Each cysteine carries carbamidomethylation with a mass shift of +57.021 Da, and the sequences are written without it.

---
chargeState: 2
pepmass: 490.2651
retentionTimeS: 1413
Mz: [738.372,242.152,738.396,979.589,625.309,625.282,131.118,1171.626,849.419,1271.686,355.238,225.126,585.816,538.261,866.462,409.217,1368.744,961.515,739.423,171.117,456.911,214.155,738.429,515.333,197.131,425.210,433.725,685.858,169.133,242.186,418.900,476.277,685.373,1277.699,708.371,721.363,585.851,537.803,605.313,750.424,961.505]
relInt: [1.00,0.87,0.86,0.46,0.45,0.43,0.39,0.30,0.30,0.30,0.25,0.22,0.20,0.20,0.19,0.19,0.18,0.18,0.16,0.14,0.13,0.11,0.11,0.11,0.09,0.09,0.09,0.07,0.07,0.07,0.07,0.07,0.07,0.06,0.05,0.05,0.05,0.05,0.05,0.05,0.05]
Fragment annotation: y_3 +FSR (409.217); y_4 +E (538.261); y_5 +S (625.282); y_6 +L (738.372); y_7^2+ +Q (433.725); b_2 +LQ (242.152); b_3 +L (355.238); y_6-NH3 (721.363); y_7-NH3 (849.419); y_7-NH3^2+ (425.210); b_2-NH3 (225.126); a_2 (214.155)
Best hit: LQLSEFSR (98%)
PTMs: none
Formula: C43H70N12O14
Precursor error: +2.2 ppm
Intensity explained: 43%
Cleavages seen: 5 of 7
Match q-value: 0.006
Neutral mass: 978.516 Da

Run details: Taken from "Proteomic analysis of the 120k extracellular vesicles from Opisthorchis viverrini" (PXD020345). Taxonomy: Opisthorchis viverrini. The study characterises the proteome of purified 120k extracellular vesicles secreted by adult Opisthorchis viverrini liver flukes. The vesicles were split by sequential extraction into surface peptides released by trypsin shaving, intravesicular cargo proteins and membrane proteins. Cargo and membrane proteins were each run on a gel and cut into five slices. Sample conditions: material: 120k extracellular vesicles from adult worm excretory/secretory products; medium: RPMI 1640 with 1% glucose; fraction: gel slice 3. Peptides were generated by digestion with trypsin. The data come from TripleTOF 6600.